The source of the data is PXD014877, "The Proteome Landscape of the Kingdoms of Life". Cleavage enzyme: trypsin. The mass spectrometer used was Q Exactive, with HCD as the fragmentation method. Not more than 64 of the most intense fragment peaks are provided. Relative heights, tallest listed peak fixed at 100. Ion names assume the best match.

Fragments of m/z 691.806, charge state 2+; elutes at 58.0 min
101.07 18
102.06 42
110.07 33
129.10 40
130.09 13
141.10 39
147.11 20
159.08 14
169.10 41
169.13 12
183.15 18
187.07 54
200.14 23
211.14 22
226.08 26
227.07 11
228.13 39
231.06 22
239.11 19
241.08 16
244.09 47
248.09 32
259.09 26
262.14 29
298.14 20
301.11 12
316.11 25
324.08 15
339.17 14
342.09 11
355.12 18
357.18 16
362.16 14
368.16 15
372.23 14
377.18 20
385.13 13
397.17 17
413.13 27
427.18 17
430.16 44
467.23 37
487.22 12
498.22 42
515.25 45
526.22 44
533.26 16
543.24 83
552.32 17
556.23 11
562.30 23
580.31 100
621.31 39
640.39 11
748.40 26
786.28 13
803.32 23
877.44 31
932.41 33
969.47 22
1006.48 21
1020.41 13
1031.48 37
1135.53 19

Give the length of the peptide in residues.
It has 12 residues.

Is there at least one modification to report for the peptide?
No reportable modification.

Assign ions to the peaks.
{"248.09": "y_2", "239.11": "b_2", "368.16": "b_3", "467.23": "b_4", "580.31": "b_5", "748.40": "b_7", "877.44": "b_8", "1006.48": "b_9", "1135.53": "b_10", "231.06": "y_2-17", "786.28": "y_7-17", "562.30": "b_5-18", "552.32": "a_5", "298.14": "internal-PAE", "427.18": "internal-PAEE", "556.23": "internal-PAEEE", "102.06": "imm(E)", "110.07": "imm(H)"}

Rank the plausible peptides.
1. HTEVLPAEEEND | firm, 99%

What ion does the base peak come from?
m/z 580.31 is assigned as b_5, that is, the first 5 residues (HTEVL), charge 1+.

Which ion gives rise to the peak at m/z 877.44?
The signal at m/z 877.44 corresponds to b_8, namely the first 8 residues (HTEVLPAE), charge 1+.

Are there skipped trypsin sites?
Missed cleavages: none.

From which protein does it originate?
Enhancer of mRNA-decapping protein 4 (EDC4, Q6P2E9, Homo sapiens), residues 474 to 485; it is shared, with other genes numbering 5.